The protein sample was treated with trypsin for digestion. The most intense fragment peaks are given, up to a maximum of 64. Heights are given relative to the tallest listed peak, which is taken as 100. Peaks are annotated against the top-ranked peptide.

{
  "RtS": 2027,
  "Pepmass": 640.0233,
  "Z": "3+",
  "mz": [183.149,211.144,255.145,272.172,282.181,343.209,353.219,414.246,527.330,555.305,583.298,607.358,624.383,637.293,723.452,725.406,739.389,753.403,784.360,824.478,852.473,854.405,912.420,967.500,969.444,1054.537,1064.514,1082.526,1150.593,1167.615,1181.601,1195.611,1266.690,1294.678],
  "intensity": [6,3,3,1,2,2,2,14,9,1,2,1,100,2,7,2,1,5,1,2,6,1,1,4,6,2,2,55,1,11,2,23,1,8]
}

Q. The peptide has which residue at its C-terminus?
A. Arginine (R).

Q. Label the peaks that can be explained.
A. y2+ +PR (272.172), y3+ +A (343.209), y4+ +A (414.246), y5+ +L (527.330), y6+ +P (624.383), y7+ +V (723.452), b5+ (583.298), b7+ +GL (753.403), b8+ +V (852.473), b9+ +D (967.500), b10+ +D (1082.526), b11+ +I (1195.611), b12+ +V (1294.678), y2-NH3+ (255.145), y6-NH3+ (607.358), b10-H2O+ (1064.514), a5+ (555.305), a7+ (725.406), a8+ (824.478), a10+ (1054.537), a11+ (1167.615), a12+ (1266.690), internal PL-CO (183.149), internal PL (211.144), internal PLA (282.181), internal PLAA (353.219)

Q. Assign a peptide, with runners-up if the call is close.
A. IGQFHGLVDDIVPLAAPR (0.99)

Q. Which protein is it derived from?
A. Phosphoribosyltransferase (ACA1_162000, L8GYJ4), residues 123 to 140.

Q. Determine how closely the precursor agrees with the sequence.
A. That is an error of +0.4 ppm, since the calculated m/z is 640.0230.

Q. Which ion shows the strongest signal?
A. m/z 624.383 is y6+: the last 6 residues (PLAAPR), charge 1+.

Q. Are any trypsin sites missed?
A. No missed sites.